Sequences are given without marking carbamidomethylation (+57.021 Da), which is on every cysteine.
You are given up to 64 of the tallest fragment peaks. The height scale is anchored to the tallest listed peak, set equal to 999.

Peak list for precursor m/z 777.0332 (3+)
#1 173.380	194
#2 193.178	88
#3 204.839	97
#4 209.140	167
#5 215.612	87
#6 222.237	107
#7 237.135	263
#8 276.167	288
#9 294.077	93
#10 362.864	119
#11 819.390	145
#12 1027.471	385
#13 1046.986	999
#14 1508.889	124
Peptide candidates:
* HVAATPDKVAYHFEGEEGDTR: weak, 60%
Measured neutral mass: 2328.078 Da
Ion assignments:
mz,ion
209.140,a2
237.135,b2
276.167,y2
819.390,y14++
1027.471,b19++
1046.986,y19++

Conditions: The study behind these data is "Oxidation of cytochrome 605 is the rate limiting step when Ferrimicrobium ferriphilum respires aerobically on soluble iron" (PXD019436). The sample was prepared from Ferrimicrobium acidiphilum DSM 19497. Sample conditions: strain: DSM 19497; material: cells. The protein sample was treated with trypsin for digestion. Fragment spectra were generated by HCD and measured on Orbitrap Fusion.